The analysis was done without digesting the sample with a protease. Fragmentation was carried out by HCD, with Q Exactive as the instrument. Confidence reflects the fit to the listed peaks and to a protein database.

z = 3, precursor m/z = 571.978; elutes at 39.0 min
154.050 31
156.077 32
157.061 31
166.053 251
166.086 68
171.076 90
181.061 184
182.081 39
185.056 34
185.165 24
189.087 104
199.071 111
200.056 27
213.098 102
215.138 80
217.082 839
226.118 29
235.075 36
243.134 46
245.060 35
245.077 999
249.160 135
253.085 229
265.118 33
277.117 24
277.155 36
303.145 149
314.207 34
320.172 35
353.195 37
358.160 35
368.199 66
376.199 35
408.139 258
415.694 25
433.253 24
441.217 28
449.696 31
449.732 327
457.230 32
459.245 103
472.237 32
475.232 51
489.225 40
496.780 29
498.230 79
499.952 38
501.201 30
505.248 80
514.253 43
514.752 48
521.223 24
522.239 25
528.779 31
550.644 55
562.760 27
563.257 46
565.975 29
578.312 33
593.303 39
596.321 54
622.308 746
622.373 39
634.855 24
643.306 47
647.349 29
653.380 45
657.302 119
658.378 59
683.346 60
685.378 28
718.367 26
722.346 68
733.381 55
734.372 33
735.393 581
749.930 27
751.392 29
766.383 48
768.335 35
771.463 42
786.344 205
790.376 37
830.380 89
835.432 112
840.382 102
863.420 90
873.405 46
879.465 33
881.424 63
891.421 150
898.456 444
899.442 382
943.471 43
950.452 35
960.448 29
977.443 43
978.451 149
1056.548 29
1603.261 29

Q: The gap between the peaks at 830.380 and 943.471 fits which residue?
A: Delta = 113.091; match: leucine or isoleucine (L/I) (residue mass 113.084).

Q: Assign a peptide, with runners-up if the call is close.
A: TDKTLVLLM[Oxidation]GKEGVHG 0.99

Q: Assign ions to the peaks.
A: 189.087 a(2), 199.071 b(2)-H2O, 213.098 y(2), 217.082 b(2), 415.694 y(8)²⁺, 472.237 y(9)²⁺, 496.780 y(10)-CH4SO²⁺, 498.230 y(5), 499.952 y(14)³⁺, 528.779 y(10)²⁺, 550.644 precursor-CH4SO³⁺, 565.975 precursor-H2O³⁺, 578.312 y(11)²⁺, 634.855 y(12)²⁺, 653.380 y(13)-CH4SO²⁺, 658.378 b(6), 683.346 y(7), 685.378 y(13)²⁺, 766.383 y(8)-CH4SO, 771.463 b(7), 830.380 y(8), 879.465 y(9)-CH4SO, 943.471 y(9), 1056.548 y(10)
Further peaks fit a co-eluting peptide: DELERFTSM[Oxidation] [z=2] - 166.053 y(1), 245.077 b(2), 253.085 y(2), 358.160 b(3), 501.201 y(4), 643.306 b(5), 657.302 y(5), 786.344 y(6), 790.376 b(6), 891.421 b(7), 978.451 b(8)